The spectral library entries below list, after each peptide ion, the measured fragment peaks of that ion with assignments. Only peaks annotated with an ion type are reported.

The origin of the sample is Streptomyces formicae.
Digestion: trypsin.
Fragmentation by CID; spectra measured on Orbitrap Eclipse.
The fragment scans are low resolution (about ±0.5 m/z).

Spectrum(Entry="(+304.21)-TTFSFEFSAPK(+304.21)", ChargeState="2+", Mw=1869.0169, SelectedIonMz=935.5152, m_z=np.array([406.24, 451.30, 507.28, 548.35, 549.31, 619.43, 654.36, 706.39, 741.44, 853.45, 888.52, 926.39, 982.49, 1017.46, 1129.53, 1164.54, 1216.63, 1233.48, 1251.55, 1252.63, 1304.61, 1305.61, 1322.64, 1323.67, 1363.68, 1464.78]), I=np.array([0.061, 0.065, 0.051, 1.000, 0.073, 0.176, 0.089, 0.155, 0.079, 0.198, 0.112, 0.082, 0.071, 0.348, 0.061, 0.287, 0.135, 0.061, 0.337, 0.068, 0.626, 0.092, 0.605, 0.149, 0.083, 0.126]), ann=["b1", "y1", "b2", "y2", "y2+i", "y3", "b3", "y4", "b4", "y5", "b5", "prec-H2O(2+)", "y6", "b6", "y7", "b7", "y8", "b8-H2O", "b8", "b8+i", "b9-H2O", "b9-H2O+i", "b9", "b9+i", "y9", "y10"])
Confidence: near certain, 99%

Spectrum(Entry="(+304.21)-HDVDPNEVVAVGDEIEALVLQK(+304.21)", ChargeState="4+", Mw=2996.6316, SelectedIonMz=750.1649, m_z=np.array([451.33, 452.27, 556.30, 562.39, 579.39, 580.29, 605.97, 655.38, 690.83, 692.48, 693.46, 740.48, 791.59, 947.46, 1048.00, 1104.04, 1104.66, 1154.07]), I=np.array([0.774, 0.152, 0.106, 0.109, 1.000, 0.225, 0.476, 0.464, 0.656, 0.678, 0.170, 0.298, 0.130, 0.102, 0.364, 0.232, 0.446, 0.311]), ann=["y1", "y1+i", "b7(2+)", "y2-NH3", "y2", "y2+i", "b8(2+)", "b9(2+)", "b10(2+)", "y3", "y3+i", "b11(2+)", "y4", "b15(2+)", "b17(2+)", "b18(2+)", "y7", "b19(2+)"])
Confidence: near certain, 99%

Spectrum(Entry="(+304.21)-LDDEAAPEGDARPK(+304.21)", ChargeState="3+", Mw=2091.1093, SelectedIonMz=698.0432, m_z=np.array([388.29, 474.24, 533.27, 548.33, 587.28, 648.40, 658.48, 722.86, 775.37, 777.32, 780.42, 919.54, 1173.66, 1317.51, 1318.68]), I=np.array([1.000, 0.184, 0.143, 0.196, 0.194, 0.115, 0.104, 0.160, 0.093, 0.157, 0.269, 0.126, 0.130, 0.236, 0.194]), ann=["y4(2+)", "y6(2+)", "b2", "y2", "y8(2+)", "b3", "y10(2+)", "y11(2+)", "y4", "b4", "y12(2+)", "b6", "y8", "b10", "b10+i"])
Confidence: near certain, 99%

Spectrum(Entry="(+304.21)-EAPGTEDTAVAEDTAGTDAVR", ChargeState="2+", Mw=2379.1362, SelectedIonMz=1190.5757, m_z=np.array([345.21, 434.28, 505.33, 506.31, 618.34, 790.47, 791.45, 889.49, 905.47, 1004.48, 1005.55, 1034.55, 1105.55, 1275.65, 1346.59, 1347.76, 1376.68, 1475.69, 1491.68, 1590.77, 1875.86]), I=np.array([0.120, 0.448, 0.628, 0.193, 0.121, 1.000, 0.452, 0.145, 0.235, 0.669, 0.487, 0.162, 0.583, 0.454, 0.144, 0.137, 0.552, 0.210, 0.148, 0.468, 0.376]), ann=["y3", "b1", "b2", "b2+i", "y6", "y8", "y8+i", "b6", "y9", "b7", "b7+i", "y10", "y11 or b8", "y13 or b10", "b11", "b11+i", "y14", "b12", "y15", "b13", "y19"])
Confidence: near certain, 99%

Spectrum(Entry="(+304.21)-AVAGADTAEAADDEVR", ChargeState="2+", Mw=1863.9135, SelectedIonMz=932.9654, m_z=np.array([376.31, 403.26, 475.35, 518.31, 546.40, 674.47, 775.42, 789.45, 890.55, 923.93, 1076.53, 1077.54, 1090.56, 1161.64, 1191.58, 1232.72, 1262.54, 1319.65, 1347.72, 1390.65, 1391.63, 1462.72, 1489.71, 1490.74, 1591.78, 1690.80]), I=np.array([0.380, 0.223, 0.359, 0.485, 0.305, 0.127, 0.323, 0.742, 0.106, 0.123, 1.000, 0.121, 0.415, 0.199, 0.222, 0.119, 0.118, 0.672, 0.598, 0.842, 0.164, 0.438, 0.562, 0.155, 0.220, 0.139]), ann=["b1", "y3", "b2", "y4", "b3", "b5", "y7", "b6", "b7", "prec-H2O(2+)", "y10", "y10+i", "b9", "b10", "y11", "b11", "y12", "y13", "b12", "y14", "y14+i", "b13", "y15", "y15+i", "b14", "b15"])
Confidence: near certain, 99%